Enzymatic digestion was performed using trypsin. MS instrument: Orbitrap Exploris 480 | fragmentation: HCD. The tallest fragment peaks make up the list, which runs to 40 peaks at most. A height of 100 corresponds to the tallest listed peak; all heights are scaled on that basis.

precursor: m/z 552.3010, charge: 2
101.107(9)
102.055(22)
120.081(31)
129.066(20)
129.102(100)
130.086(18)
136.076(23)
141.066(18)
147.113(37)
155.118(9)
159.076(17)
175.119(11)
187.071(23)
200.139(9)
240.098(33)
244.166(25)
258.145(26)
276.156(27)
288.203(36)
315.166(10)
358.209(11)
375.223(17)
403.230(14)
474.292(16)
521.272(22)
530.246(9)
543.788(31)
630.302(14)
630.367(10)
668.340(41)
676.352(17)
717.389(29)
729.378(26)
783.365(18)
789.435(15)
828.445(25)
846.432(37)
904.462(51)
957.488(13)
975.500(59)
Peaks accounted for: 147.113 [y1 +K] | 276.156 [y2 +E] | 375.223 [y3 +V] | 474.292 [y4 +V] | 676.352 [y6 +SD] | 789.435 [y7 +L] | 904.462 [y8 +D] | 975.500 [y9 +A] | 200.139 [b2 +KA] | 315.166 [b3 +D] | 258.145 [b5²⁺ +LS] | 729.378 [b7 +DV] | 828.445 [b8 +V] | 957.488 [b9 +E] | 129.102 [y1-H2O] | 130.086 [y1-NH3] | 101.107 [a1] | 543.788 [prec-NH3²⁺] | 159.076 [AD-CO internal] | 187.071 [AD internal] | 102.055 [E immonium]
Proposed sequence: KADLSDVVEK (99%)
Modified residues: none
Calculated mass: 1102.5870 Da
Precursor mass error: +0.4 ppm
Intensity explained: 58%
Protein: Phosphate ABC transporter ATP-binding protein (pstB, A0A2A2UNC4)
Protein positions: 118-127
Protein's organism: Streptomyces albidoflavus
Observed mass: 1102.587 Da
Order not shown by the fragments: none